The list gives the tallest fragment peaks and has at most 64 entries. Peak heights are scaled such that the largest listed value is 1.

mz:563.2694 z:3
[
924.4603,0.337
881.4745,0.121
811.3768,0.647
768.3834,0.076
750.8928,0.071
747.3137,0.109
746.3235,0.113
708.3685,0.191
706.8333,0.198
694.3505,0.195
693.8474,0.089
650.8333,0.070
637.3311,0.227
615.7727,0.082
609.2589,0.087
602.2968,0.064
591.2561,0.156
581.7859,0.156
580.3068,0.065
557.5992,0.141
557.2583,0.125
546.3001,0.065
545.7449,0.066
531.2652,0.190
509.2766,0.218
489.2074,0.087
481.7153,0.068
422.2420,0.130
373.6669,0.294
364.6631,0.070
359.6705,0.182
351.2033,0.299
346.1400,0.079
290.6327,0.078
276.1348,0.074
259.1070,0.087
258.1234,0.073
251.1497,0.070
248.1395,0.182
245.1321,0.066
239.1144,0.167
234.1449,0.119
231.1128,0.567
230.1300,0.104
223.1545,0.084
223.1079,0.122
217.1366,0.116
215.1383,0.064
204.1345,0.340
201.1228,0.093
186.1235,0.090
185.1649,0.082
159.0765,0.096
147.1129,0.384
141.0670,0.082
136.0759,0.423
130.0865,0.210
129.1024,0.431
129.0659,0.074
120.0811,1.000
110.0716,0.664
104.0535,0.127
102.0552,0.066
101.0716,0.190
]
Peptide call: QFSYTHICAGASAFGK
Confidence in the match: near certain, 99%
Modified residues: none
Formula: C76H110N20O22S
Calculated mass: 1686.7824 Da
Intensity explained: 72%
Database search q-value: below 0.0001
Protein: Electron transfer flavoprotein subunit alpha, mitochondrial (Etfa, Q99LC5)
Organism: Mus musculus
Order taken from the database: Q1-F2, S3-Y4
Ion assignments:
m/z 101.0716: a1
m/z 110.0716: Imm-H
m/z 120.0811: Imm-F
m/z 129.0659: int AG
m/z 129.1024: y1-H2O
m/z 130.0865: y1-NH3
m/z 136.0759: Imm-Y
m/z 141.0670: int AS-H2O
m/z 147.1129: y1
m/z 159.0765: int AS
m/z 186.1235: y2-H2O
m/z 204.1345: y2
m/z 223.1545: int HI-CO
m/z 239.1144: int TH
m/z 248.1395: a2
m/z 251.1497: int HI
m/z 258.1234: b2-H2O
m/z 259.1070: b2-NH3
m/z 276.1348: b2
m/z 346.1400: b3-NH3
m/z 351.2033: y3
m/z 373.6669: b6-H2O++
m/z 422.2420: y4
m/z 481.7153: b8-H2O++
m/z 489.2074: int SYTH
m/z 509.2766: y5
m/z 531.2652: y11++
m/z 545.7449: b10-H2O++
m/z 580.3068: y6
m/z 581.7859: y12++
m/z 637.3311: y7
m/z 706.8333: y14++
m/z 708.3685: y8
m/z 746.3235: b6-H2O
m/z 747.3137: b6-NH3
m/z 811.3768: y9
m/z 924.4603: y10

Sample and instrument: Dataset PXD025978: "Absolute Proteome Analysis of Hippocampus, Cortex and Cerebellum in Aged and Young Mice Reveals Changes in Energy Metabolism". The biological source of the sample is Mus musculus. Conditions of this sample: strain: C57BL/10J; extract: SDS lysate, MED FASP LysC and trypsin digest. The protease used was trypsin. Data were collected with HCD fragmentation on Q Exactive HF.